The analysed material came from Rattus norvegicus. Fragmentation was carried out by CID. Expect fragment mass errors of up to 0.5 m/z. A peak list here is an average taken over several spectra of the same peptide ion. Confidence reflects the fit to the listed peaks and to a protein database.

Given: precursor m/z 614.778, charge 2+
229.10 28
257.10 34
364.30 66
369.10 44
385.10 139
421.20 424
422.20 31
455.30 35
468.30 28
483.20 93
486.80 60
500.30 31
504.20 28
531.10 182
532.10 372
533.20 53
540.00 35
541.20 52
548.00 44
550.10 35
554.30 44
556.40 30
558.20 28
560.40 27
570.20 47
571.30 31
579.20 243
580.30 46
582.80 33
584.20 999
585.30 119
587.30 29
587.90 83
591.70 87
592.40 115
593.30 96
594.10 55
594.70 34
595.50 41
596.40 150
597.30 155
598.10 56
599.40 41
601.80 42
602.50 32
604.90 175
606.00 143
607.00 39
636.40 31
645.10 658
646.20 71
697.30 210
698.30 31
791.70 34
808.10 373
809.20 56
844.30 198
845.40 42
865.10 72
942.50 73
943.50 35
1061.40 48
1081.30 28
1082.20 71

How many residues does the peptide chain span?
Residues: 10.

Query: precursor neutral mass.
M = (m/z − 1.00728) × 2 = 1227.541 Da.

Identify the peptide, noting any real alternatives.
#1 C[Pyro-carbamidomethyl]IQFIYGGC[Carbamidomethyl]K - 0.99

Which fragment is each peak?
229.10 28 a2
257.10 34 b2
364.30 66 n/a
369.10 44 n/a
385.10 139 b3
421.20 424 y4
422.20 31 y4 iso1
455.30 35 n/a
468.30 28 n/a
483.20 93 n/a
486.80 60 n/a
500.30 31 n/a
504.20 28 a4
531.10 182 n/a
532.10 372 b4
533.20 53 b4 iso1
540.00 35 n/a
541.20 52 n/a
548.00 44 n/a
550.10 35 n/a
554.30 44 n/a
556.40 30 n/a
558.20 28 n/a
560.40 27 n/a
570.20 47 n/a
571.30 31 n/a
579.20 243 n/a
580.30 46 n/a
582.80 33 n/a
584.20 999 y5
585.30 119 y5 iso1
587.30 29 n/a
587.90 83 n/a
591.70 87 n/a
592.40 115 n/a
593.30 96 n/a
594.10 55 n/a
594.70 34 n/a
595.50 41 n/a
596.40 150 n/a
597.30 155 n/a
598.10 56 n/a
599.40 41 n/a
601.80 42 n/a
602.50 32 n/a
604.90 175 n/a
606.00 143 n/a
607.00 39 n/a
636.40 31 n/a
645.10 658 b5
646.20 71 b5 iso1
697.30 210 y6
698.30 31 y6 iso1
791.70 34 n/a
808.10 373 b6
809.20 56 b6 iso1
844.30 198 y7
845.40 42 y7 iso1
865.10 72 n/a
942.50 73 n/a
943.50 35 n/a
1061.40 48 n/a
1081.30 28 n/a
1082.20 71 b9